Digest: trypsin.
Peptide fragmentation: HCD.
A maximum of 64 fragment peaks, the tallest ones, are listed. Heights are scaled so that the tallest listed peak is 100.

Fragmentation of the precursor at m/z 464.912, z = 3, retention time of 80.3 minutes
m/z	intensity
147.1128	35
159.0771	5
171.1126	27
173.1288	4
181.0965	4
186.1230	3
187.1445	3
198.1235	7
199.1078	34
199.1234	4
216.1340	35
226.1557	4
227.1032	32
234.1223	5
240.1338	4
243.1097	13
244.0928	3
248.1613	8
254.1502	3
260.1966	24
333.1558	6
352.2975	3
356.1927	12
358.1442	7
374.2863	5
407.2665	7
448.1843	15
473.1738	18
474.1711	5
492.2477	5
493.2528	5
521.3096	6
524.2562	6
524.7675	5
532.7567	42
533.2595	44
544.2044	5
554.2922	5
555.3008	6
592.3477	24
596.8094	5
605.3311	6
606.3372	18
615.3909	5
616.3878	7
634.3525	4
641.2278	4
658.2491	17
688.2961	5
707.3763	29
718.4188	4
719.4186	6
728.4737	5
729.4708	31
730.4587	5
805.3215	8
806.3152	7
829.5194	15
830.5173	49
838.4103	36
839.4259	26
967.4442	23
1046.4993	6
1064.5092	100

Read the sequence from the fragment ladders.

The neutral mass calculated from the precursor m/z 464.912 and charge 3+ is 1391.714 Da.

Beginning at water plus a proton (19.018), read the y ions from the C-terminus:
y1 147.1128: +128.0950 = K
y2 260.1966: +113.0838 = L/I
y3 407.2665: +147.0699 = F
y4 521.3096: +114.0431 = N
y5 592.3477: +71.0381 = A
y6 707.3763: +115.0286 = D
y7 838.4103: +131.0340 = M
y8 967.4442: +129.0339 = E
y9 1064.5092: +97.0650 = P
MH+ - last y ion: 328.21 = an unassigned stretch

Together the steps give <gap 328.21>PEMDANFLK, with each open stretch written as its mass. Mass does not tell L from I, so L stands for either.

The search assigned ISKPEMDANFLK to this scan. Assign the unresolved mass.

ISK weighs 328.211, for the gap of 328.21.
Calculated mass 1391.712 Da; observed 1391.714 Da.

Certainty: 0.99
Peaks accounted for: y(1) +K at 147.1128, y(2) +L at 260.1966, y(3) +F at 407.2665, y(4) +N at 521.3096, y(5) +A at 592.3477, y(6) +D at 707.3763, y(7) +M at 838.4103, y(8) +E at 967.4442, y(9) +P at 1064.5092, y(9)++ at 532.7567, y(10)++ +K at 596.8094, y(9)-H2O at 1046.4993, a(2) at 173.1288, int ANF at 333.1558, int PEM at 358.1442, int DANF at 448.1843, int PEMD at 473.1738, int PEMDA at 544.2044, int PEMDAN at 658.2491, y(9)++ 13C at 533.2595